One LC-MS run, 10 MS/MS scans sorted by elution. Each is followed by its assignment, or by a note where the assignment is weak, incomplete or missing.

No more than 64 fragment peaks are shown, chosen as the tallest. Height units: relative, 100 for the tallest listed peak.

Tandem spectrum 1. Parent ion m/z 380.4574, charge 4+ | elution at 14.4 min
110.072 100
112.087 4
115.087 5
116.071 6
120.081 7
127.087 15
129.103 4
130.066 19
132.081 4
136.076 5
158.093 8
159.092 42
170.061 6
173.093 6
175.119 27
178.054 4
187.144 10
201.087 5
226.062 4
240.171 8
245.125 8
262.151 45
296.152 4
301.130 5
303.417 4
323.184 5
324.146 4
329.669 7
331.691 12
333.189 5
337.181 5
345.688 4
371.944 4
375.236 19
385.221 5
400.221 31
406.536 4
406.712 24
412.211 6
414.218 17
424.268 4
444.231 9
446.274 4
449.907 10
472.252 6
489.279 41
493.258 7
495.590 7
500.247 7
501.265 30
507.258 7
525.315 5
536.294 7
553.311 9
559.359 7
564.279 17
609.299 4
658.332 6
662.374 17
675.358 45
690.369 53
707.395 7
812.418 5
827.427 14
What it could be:
1. K(carb)LREHHWNISR (confidence 60%)
2. (carb)-KLREHHWNISR (confidence 25%)
These differ only in where the modification sits.
Fragment ions for the first candidate: 175.119 [y1]; 262.151 [y2]; 375.236 [y3]; 489.279 [y4]; 675.358 [y5]; 812.418 [y6]; 406.712 [y6(2+)]; 412.211 [y9(3+)]; 449.907 [y10(3+)]; 707.395 [b5]; 158.093 [y1-NH3]; 245.125 [y2-NH3]; 472.252 [y4-NH3]; 658.332 [y5-NH3]; 329.669 [y5-NH3(2+)]; 609.299 [y9-NH3(2+)]; 424.268 [b3-NH3]; 553.311 [b4-NH3]; 690.369 [b5-NH3]; 345.688 [b5-NH3(2+)]; 827.427 [b6-NH3]; 414.218 [b6-NH3(2+)]; 507.258 [b7-NH3(2+)]; 564.279 [b8-NH3(2+)]; 296.152 [int HW-CO]; 301.130 [int WN]; 324.146 [int HW]; 536.294 [int LREH]; 110.072 [imm. H]; 112.087 [imm. R-NH3]; 159.092 [imm. W]

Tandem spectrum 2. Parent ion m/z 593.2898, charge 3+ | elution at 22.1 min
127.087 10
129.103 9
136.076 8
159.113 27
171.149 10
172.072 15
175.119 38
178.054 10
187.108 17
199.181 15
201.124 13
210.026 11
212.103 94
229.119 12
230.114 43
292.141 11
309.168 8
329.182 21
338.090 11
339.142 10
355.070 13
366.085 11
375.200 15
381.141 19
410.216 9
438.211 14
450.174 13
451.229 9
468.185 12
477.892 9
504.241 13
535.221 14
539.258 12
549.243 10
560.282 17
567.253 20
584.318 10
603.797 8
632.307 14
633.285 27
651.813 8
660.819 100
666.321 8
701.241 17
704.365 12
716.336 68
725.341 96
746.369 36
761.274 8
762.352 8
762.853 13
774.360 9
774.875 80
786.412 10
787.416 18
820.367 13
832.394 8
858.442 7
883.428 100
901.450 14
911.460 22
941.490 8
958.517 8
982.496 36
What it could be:
1. (carb)-SVVEGGSHVHIEEAER (confidence 90%)
Mods: carbamylation on the N-terminus | Elemental formula: C73H116N24O28
Fragment ions: 175.119 [y1]; 375.200 [y3]; 504.241 [y4]; 633.285 [y5]; 746.369 [y6]; 883.428 [y7]; 982.496 [y8]; 560.282 [y9(2+)]; 603.797 [y10(2+)]; 632.307 [y11(2+)]; 660.819 [y12(2+)]; 725.341 [y13(2+)]; 774.875 [y14(2+)]; 230.114 [b2]; 329.182 [b3]; 651.813 [y12-H2O(2+)]; 716.336 [y13-H2O(2+)]; 212.103 [b2-H2O]; 201.124 [int VE-CO]; 229.119 [int VE]; 339.142 [int GGSH]

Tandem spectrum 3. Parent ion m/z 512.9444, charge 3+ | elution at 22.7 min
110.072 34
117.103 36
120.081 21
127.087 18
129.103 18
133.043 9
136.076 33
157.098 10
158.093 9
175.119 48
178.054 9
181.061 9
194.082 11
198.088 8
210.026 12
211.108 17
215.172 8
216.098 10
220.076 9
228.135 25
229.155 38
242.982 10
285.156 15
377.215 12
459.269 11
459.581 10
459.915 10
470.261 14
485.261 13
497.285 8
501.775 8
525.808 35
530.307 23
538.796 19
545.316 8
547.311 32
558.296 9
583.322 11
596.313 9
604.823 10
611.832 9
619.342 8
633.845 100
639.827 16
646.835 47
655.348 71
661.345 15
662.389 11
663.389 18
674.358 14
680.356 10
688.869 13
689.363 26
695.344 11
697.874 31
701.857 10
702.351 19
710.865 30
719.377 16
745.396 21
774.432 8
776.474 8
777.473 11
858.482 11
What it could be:
1. VQTDFK(carb)RIETTR (confidence 85%)
Mods: carbamylation on K6 | Elemental formula: C65H109N21O22
Fragment ions: 175.119 [y1]; 377.215 [y3]; 619.342 [y5]; 547.311 [y8(2+)]; 604.823 [y9(2+)]; 655.348 [y10(2+)]; 719.377 [y11(2+)]; 228.135 [b2]; 158.093 [y1-NH3]; 538.796 [y8-NH3(2+)]; 596.313 [y9-NH3(2+)]; 646.835 [y10-NH3(2+)]; 710.865 [y11-NH3(2+)]; 211.108 [b2-NH3]; 120.081 [imm. F]

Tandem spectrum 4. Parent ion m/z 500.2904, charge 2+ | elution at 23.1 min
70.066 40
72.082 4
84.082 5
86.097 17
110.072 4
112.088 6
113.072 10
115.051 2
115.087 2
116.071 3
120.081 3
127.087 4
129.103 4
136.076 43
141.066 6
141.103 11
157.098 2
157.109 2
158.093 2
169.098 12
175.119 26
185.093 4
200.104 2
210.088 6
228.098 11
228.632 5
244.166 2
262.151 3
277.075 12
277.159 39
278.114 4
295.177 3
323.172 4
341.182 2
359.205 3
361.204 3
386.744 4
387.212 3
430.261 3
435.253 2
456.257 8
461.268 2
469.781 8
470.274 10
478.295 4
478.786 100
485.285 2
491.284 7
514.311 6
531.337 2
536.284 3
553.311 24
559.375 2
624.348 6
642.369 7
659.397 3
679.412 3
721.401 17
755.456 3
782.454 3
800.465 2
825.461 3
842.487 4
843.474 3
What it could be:
1. (carb)-PSLQSLRR (confidence 85%)
Mods: carbamylation on the N-terminus | Elemental formula: C41H74N16O13
Fragment ions: 175.119 [y1]; 531.337 [y4]; 659.397 [y5]; 386.744 [y6(2+)]; 430.261 [y7(2+)]; 141.066 [b1]; 228.098 [b2]; 341.182 [b3]; 825.461 [b7]; 157.109 [y1-H2O]; 158.093 [y1-NH3]; 514.311 [y4-NH3]; 642.369 [y5-NH3]; 755.456 [y6-NH3]; 842.487 [y7-NH3]; 210.088 [b2-H2O]; 323.172 [b3-H2O]; 113.072 [a1]; 200.104 [a2]; 491.284 [precursor-H2O(2+)]; 485.285 [int QSLR]; 70.066 [imm. P]; 86.097 [imm. L/I]; 112.088 [imm. R-NH3]

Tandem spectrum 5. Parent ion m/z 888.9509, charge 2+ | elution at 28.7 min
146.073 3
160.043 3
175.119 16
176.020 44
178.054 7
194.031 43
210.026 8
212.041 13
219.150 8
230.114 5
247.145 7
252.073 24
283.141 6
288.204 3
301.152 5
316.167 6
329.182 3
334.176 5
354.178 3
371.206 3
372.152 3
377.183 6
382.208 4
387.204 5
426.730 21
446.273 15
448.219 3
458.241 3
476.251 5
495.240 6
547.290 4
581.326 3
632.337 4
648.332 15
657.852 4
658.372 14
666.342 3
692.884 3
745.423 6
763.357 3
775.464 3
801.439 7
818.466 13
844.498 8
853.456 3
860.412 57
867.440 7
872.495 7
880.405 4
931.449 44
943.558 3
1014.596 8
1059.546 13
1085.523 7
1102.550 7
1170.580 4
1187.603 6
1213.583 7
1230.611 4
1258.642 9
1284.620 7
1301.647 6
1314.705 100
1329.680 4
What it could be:
1. VFSAAAQK(carb)APDSDSALR (confidence 90%)
Mods: carbamylation on K8 | Elemental formula: C75H121N23O27
Fragment ions: 175.119 [y1]; 288.204 [y2]; 446.273 [y4]; 648.332 [y6]; 763.357 [y7]; 860.412 [y8]; 931.449 [y9]; 1102.550 [y10]; 1230.611 [y11]; 1301.647 [y12]; 247.145 [b2]; 334.176 [b3]; 476.251 [b5]; 547.290 [b6]; 1085.523 [y10-NH3]; 1213.583 [y11-NH3]; 1284.620 [y12-NH3]; 316.167 [b3-H2O]; 387.204 [b4-H2O]; 458.241 [b5-H2O]; 219.150 [a2]; 230.114 [int SAA]; 301.152 [int SAAA]; 371.206 [int AQK(carb)]; 377.183 [int FSAA]

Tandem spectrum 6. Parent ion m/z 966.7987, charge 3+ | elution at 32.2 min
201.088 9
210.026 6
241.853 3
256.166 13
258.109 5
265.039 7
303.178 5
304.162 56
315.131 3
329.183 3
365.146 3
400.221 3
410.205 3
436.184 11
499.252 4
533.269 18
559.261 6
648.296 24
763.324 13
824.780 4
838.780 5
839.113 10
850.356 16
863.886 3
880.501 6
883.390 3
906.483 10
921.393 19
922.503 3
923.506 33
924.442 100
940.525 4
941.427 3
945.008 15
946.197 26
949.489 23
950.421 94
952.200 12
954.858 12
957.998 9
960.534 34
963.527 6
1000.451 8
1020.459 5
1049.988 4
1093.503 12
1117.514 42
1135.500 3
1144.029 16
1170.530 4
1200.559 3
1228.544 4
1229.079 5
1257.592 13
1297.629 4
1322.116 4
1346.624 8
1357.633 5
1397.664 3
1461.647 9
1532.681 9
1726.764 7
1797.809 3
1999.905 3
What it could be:
1. ALAEGGLTSVTTAGHADTQPVASN(deam)DTEAGR (confidence 99%)
Mods: deamidation on N24 | Elemental formula: C118H192N36O49
Fragment ions: 303.178 [y3]; 533.269 [y5]; 648.296 [y6]; 763.324 [y7]; 850.356 [y8]; 921.393 [y9]; 1020.459 [y10]; 1117.514 [y11]; 559.261 [y11(2+)]; 1346.624 [y13]; 1461.647 [y14]; 1532.681 [y15]; 1726.764 [y17]; 863.886 [y17(2+)]; 1797.809 [y18]; 1999.905 [y20]; 1000.451 [y20(2+)]; 1049.988 [y21(2+)]; 1093.503 [y22(2+)]; 1144.029 [y23(2+)]; 1229.079 [y25(2+)]; 1257.592 [y26(2+)]; 1322.116 [y27(2+)]; 1357.633 [y28(2+)]; 256.166 [b3]; 499.252 [b6]; 1228.544 [y12-NH3]; 258.109 [int AEG]; 315.131 [int AEGG]; 329.183 [int GGLT]

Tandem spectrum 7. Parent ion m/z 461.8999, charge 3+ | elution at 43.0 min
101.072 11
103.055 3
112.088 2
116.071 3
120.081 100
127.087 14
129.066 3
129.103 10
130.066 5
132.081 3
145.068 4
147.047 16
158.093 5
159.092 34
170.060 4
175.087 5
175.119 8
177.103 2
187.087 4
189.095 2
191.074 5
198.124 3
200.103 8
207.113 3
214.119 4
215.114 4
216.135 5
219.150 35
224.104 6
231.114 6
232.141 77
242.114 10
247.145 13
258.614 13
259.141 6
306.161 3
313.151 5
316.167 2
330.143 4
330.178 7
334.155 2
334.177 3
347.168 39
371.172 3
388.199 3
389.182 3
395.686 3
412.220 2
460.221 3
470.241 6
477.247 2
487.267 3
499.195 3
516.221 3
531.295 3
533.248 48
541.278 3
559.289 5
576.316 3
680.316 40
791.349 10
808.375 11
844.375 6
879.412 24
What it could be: not identified

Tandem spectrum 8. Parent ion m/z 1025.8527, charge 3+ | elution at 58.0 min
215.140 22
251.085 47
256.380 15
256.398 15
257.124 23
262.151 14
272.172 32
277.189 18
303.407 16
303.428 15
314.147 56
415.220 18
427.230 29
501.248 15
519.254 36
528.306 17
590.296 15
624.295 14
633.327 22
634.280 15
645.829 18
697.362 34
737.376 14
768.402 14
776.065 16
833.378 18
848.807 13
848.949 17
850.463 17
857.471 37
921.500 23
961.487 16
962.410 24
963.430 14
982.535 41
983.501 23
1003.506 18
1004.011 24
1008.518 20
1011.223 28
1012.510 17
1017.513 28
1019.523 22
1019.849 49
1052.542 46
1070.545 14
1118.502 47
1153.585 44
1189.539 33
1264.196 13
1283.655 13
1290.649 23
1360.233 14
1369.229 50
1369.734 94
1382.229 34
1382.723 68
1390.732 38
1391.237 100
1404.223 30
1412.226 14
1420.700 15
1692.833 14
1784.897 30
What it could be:
1. RGVVVMNTPGGNTVTTAEHTMALIFAAC(cam)R with an M+1 precursor (confidence 90%)
Mods: carbamidomethylation on C28 | Elemental formula: C130H216N40O40S3
Fragment ions: 624.295 [y5]; 737.376 [y6]; 850.463 [y7]; 921.500 [y8]; 1052.542 [y9]; 1153.585 [y10]; 1290.649 [y11]; 645.829 [y11(2+)]; 1692.833 [y15]; 1004.011 [y18(2+)]; 857.471 [b8]; 1283.655 [b13]; 1382.723 [b14]; 1784.897 [b18]; 961.487 [b19(2+)]; 633.327 [b13-H2O(2+)]; 1003.506 [b20-NH3(2+)]; 1019.523 [precursor-H2O(3+)]; 1019.849 [precursor-NH3(3+)]

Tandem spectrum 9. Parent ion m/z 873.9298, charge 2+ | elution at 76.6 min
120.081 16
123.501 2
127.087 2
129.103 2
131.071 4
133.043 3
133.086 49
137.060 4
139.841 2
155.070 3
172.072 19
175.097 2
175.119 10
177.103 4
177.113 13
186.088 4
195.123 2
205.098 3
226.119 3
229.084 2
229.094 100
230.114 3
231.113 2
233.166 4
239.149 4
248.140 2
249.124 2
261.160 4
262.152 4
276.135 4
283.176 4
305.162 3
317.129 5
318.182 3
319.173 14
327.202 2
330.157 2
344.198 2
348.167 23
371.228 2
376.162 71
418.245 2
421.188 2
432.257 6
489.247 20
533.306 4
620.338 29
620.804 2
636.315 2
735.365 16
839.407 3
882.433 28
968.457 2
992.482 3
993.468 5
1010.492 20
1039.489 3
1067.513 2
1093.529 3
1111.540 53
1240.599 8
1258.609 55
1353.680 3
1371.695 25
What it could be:
1. (carb)-GAGFLFTQFDSTLGSR (confidence 90%)
Mods: carbamylation on the N-terminus | Elemental formula: C78H115N21O25
Fragment ions: 175.119 [y1]; 262.152 [y2]; 319.173 [y3]; 432.257 [y4]; 533.306 [y5]; 620.338 [y6]; 735.365 [y7]; 882.433 [y8]; 1010.492 [y9]; 1111.540 [y10]; 1258.609 [y11]; 1371.695 [y12]; 172.072 [b2]; 229.094 [b3]; 376.162 [b4]; 489.247 [b5]; 636.315 [b6]; 992.482 [y9-H2O]; 993.468 [y9-NH3]; 1093.529 [y10-H2O]; 1240.599 [y11-H2O]; 620.804 [y11-H2O(2+)]; 1353.680 [y12-H2O]; 348.167 [a4]; 177.103 [int GF-CO]; 205.098 [int GF]; 230.114 [int TQ]; 231.113 [int FT-H2O]; 233.166 [int FL-CO]; 248.140 [int QF-CO]; 249.124 [int FT]; 261.160 [int FL]; 276.135 [int QF]; 318.182 [int GFL]; 120.081 [imm. F]

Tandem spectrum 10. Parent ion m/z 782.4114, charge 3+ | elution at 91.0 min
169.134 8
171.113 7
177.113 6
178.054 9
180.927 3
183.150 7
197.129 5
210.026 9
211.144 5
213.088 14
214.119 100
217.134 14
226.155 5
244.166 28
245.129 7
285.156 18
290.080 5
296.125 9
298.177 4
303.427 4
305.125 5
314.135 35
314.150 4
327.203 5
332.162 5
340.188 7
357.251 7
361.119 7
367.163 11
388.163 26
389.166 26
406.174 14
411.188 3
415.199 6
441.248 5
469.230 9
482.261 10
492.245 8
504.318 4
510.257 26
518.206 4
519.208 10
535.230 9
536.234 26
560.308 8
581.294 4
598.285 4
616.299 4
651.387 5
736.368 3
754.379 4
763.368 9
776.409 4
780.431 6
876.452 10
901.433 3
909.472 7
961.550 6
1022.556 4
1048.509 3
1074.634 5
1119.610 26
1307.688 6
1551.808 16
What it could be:
1. (carb)-VAAPDTPVPFSTPLEEFFLPK (confidence 90%)
Mods: carbamylation on the N-terminus | Elemental formula: C112H165N23O32
Fragment ions: 244.166 [y2]; 357.251 [y3]; 504.318 [y4]; 651.387 [y5]; 780.431 [y6]; 909.472 [y7]; 1022.556 [y8]; 1119.610 [y9]; 560.308 [y9(2+)]; 1307.688 [y11]; 1551.808 [y13]; 776.409 [y13(2+)]; 214.119 [b2]; 285.156 [b3]; 598.285 [b6]; 226.155 [y2-H2O]; 296.125 [int PDT-H2O]; 298.177 [int TPV]; 314.135 [int PDT]; 314.150 [int PFS-H2O]; 332.162 [int PFS]; 340.188 [int PLE]; 411.188 [int PDTP]; 441.248 [int PVPF]; 469.230 [int PLEE]; 510.257 [int PDTPV]; 616.299 [int PLEEF]; 763.368 [int PLEEFF]

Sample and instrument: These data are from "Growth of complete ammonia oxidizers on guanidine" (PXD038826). Sample: Candidatus Nitrospira inopinata. Protein digestion was performed with trypsin. Instrument = Q Exactive HF; fragmentation = HCD.